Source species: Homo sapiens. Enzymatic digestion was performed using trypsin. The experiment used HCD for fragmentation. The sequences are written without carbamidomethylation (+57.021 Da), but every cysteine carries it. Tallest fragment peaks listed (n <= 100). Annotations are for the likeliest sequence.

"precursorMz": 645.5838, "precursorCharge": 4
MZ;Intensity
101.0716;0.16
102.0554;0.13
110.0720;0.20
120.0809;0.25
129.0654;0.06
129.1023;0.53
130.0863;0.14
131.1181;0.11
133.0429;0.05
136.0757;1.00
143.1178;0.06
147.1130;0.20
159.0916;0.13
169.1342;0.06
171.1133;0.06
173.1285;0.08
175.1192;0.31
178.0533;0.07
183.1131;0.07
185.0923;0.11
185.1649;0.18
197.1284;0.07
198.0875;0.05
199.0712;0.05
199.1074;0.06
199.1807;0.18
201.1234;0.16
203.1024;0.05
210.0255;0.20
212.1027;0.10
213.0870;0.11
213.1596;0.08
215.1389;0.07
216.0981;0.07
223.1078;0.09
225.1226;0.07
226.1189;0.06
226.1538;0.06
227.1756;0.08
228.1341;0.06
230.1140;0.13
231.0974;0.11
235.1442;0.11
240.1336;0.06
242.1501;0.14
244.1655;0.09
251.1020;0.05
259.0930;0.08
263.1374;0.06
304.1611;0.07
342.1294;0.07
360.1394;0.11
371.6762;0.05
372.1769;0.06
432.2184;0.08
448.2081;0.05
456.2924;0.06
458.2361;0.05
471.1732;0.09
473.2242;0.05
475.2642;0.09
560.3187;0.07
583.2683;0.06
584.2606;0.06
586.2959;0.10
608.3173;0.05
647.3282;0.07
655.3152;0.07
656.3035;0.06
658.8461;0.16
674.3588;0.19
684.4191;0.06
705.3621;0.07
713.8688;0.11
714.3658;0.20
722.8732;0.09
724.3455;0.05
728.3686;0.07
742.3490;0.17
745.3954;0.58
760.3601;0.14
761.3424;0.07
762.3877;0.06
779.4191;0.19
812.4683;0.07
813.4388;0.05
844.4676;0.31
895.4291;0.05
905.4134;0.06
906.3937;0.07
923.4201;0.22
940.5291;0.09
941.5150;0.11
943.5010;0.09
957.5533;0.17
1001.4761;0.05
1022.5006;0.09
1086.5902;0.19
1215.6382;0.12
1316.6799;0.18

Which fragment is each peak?
101.0716 is immonium Q, 102.0554 is immonium E, 120.0809 is b2-18(2+), 136.0757 is immonium Y, 143.1178 is internal VA-28, 171.1133 is internal VA, 175.1192 is y1, 185.1649 is internal VL-28, 198.0875 is internal SQ-18, 203.1024 is internal TE-28, 212.1027 is internal QT-18, 213.0870 is internal TE-18, 213.1596 is internal VL, 216.0981 is internal SQ, 223.1078 is internal SY-28, 230.1140 is internal QT, 231.0974 is internal TE, 235.1442 is internal YV-28, 240.1336 is b2-17, 242.1501 is internal LQ, 251.1020 is internal SY, 259.0930 is internal EE, 263.1374 is internal YV, 304.1611 is y2, 342.1294 is internal TEE-18, 360.1394 is internal TEE, 371.6762 is b8-18(2+), 372.1769 is b8-17(2+), 432.2184 is y3, 458.2361 is b5, 473.2242 is internal TEEL, 560.3187 is y4, 586.2959 is b6, 608.3173 is y10(2+), 655.3152 is b7-18, 656.3035 is b7-17, 658.8461 is y11(2+), 674.3588 is y5, 713.8688 is y12-18(2+), 714.3658 is y12-17(2+), 722.8732 is y12(2+), 728.3686 is y6-17, 742.3490 is b8-18, 745.3954 is y6, 760.3601 is b8, 779.4191 is y13(2+), 844.4676 is y7, 895.4291 is a9, 905.4134 is b9-18, 906.3937 is b9-17, 923.4201 is b9, 940.5291 is y8-17, 957.5533 is y8, 1022.5006 is b10, 1086.5902 is y9, 1215.6382 is y10, 1316.6799 is y11

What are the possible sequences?
- KQGGSQSSYVLQTEELVANKQQ[+0.9840]R - 85%
- KQGGSQSSYVLQTEELVANKQ[+0.9840]QR - 10%
Same sequence; the site is what is uncertain.

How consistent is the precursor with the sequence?
Taking 645.5820 as the calculated m/z, the error equals +2.9 ppm.